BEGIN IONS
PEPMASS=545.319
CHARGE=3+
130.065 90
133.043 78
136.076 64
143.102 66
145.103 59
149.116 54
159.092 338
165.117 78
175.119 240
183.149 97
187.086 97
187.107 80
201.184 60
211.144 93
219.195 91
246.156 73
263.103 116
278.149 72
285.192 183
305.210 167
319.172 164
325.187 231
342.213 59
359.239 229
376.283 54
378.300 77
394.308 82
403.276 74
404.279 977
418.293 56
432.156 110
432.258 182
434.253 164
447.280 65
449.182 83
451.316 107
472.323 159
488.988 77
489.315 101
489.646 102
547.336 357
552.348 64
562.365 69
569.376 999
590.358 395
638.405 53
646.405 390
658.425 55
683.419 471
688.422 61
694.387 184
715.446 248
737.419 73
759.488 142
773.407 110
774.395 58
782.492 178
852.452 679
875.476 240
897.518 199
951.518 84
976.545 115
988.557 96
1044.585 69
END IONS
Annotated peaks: 175.119 [y1 +R] | 246.156 [y2 +A] | 359.239 [y3 +L] | 472.323 [y4 +L] | 569.376 [y5 +P] | 285.192 [y5(2+)] | 683.419 [y6 +N] | 342.213 [y6(2+)] | 782.492 [y7 +V] | 897.518 [y8 +D] | 1044.585 [y9 +F] | 404.279 [b1 +[iTRAQ8plex]-V] | 590.358 [b2 +W] | 737.419 [b3 +F] | 852.452 [b4 +D] | 951.518 [b5 +V] | 552.348 [y5-17] | 376.283 [a1] | 562.365 [a2] | 183.149 [internal PL-28] | 211.144 [internal PL] | 263.103 [internal FD] | 325.187 [internal NPL] | 449.182 [internal WFD] | 159.092 [imm. W] | 305.210 [whole tag]
Call: [iTRAQ8plex]-VWFDVNPLLAR, high
PTMs: an iTRAQ 8-plex tag on the N-terminus
Monoisotopic mass: 1632.9295 Da
Explained intensity: 59%
Bond coverage: 10 of 10

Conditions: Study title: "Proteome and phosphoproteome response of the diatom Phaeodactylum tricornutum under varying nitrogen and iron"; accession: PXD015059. The sample was prepared from Phaeodactylum tricornutum. Experimental condition: material: cells. Digestion of the proteins employed trypsin. Acquired on LTQ Orbitrap Velos.